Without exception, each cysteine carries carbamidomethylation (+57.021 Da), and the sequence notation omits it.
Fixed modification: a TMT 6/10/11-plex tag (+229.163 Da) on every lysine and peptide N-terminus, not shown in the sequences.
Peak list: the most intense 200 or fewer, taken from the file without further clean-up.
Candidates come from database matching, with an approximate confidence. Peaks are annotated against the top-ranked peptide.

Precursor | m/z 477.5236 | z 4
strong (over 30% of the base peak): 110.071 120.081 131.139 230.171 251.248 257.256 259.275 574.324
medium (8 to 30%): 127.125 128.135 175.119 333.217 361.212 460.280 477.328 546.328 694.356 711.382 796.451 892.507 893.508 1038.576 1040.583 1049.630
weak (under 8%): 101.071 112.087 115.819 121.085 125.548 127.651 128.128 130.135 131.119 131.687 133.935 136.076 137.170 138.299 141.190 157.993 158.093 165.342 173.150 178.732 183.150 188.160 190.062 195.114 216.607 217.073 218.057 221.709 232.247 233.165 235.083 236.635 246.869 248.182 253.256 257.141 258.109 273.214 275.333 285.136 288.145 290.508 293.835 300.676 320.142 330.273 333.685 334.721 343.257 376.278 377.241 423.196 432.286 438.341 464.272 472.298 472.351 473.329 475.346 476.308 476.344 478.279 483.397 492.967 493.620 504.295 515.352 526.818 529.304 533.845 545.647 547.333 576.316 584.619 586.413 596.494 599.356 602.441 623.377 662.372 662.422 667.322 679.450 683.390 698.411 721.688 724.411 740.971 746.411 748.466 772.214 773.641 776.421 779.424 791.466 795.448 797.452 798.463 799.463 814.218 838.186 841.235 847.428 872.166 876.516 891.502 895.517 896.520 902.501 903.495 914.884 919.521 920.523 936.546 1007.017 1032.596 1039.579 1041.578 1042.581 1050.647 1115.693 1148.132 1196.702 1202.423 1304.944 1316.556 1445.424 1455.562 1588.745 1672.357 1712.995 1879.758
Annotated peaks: y1 +R 175.119; y3 +FK 679.450; y5 +QE 936.546; y6 +I 1049.630; y7 +F 1196.702; y9^2 +NH 724.411; b1 +M 361.212; b2 +V 460.280; b3 +N 574.324; b4 +H 711.382; y1-NH3 158.093; y2-NH3 515.352; y3-NH3 662.422; y4-NH3 791.466; y5-NH3 919.521; b4-NH3 694.356; a1 333.217; a2 432.286; a3 546.328; a4 683.390; HF-CO internal 257.141; QE internal 258.109; HF internal 285.136; Q immonium 101.071; H immonium 110.071; R-NH3 immonium 112.087; F immonium 120.081; intact tag 230.171; tag reporter 127.125; tag reporter 128.128; tag reporter 128.135; tag reporter 130.135; tag reporter 131.139; F immonium+i 121.085; a3+i 547.333; y5-NH3+i 920.523
Potential peptides:
* MVNHFIQEFKR (confidence 99%)
Calculated monoisotopic mass: 1906.0653 Da | Precursor mass error: -0.0 ppm | Backbone bonds with an ion: 8 of 10 | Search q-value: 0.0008 | Order not shown by the fragments: Q7-E8, F9-K10

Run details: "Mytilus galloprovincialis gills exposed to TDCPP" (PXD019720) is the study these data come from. Material from Mytilus galloprovincialis was analysed. Recorded for this sample: run type: fraction series; material: gills; mixed conditions: control, solvent control (acetone) and TDCPP 10 µg/L at 7 and 28 days; extract: high pH reversed-phase peptide fraction; fraction: fraction 8. The proteins underwent trypsin digestion. Measured on LTQ Orbitrap Elite.